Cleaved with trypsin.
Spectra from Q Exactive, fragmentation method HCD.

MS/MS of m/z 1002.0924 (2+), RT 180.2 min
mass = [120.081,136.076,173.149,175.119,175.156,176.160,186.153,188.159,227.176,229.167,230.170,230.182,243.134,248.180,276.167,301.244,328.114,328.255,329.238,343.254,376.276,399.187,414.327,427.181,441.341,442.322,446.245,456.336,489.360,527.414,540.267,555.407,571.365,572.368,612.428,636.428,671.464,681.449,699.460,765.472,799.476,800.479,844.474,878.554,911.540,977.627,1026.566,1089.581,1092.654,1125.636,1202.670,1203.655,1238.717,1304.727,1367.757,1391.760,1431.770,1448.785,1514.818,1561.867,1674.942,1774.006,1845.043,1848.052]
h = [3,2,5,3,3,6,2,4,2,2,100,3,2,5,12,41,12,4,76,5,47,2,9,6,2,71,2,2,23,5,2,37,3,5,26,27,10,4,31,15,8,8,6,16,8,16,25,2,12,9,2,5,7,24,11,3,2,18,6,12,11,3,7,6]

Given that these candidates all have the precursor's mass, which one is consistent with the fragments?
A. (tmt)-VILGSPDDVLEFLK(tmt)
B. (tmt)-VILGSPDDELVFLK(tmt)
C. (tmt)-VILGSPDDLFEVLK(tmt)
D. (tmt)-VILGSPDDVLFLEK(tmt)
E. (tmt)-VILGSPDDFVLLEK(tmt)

A.

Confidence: 0.99
Peak identities:
120.081,immonium F
227.176,int. IL
230.170,intact tag
243.134,int. LE
301.244,a1
328.114,int. PDD
329.238,b1
376.276,y1
414.327,a2
427.181,int. PDDV
442.322,b2
489.360,y2
527.414,a3
540.267,int. PDDVL
555.407,b3
612.428,b4
636.428,y3
671.464,a5
681.449,b5-H2O
699.460,b5
765.472,y4
878.554,y5
911.540,b7
977.627,y6
1026.566,b8
1092.654,y7
1125.636,b9
1238.717,b10
1304.727,y9
1367.757,b11
1391.760,y10
1448.785,y11
1514.818,b12
1561.867,y12
1674.942,y13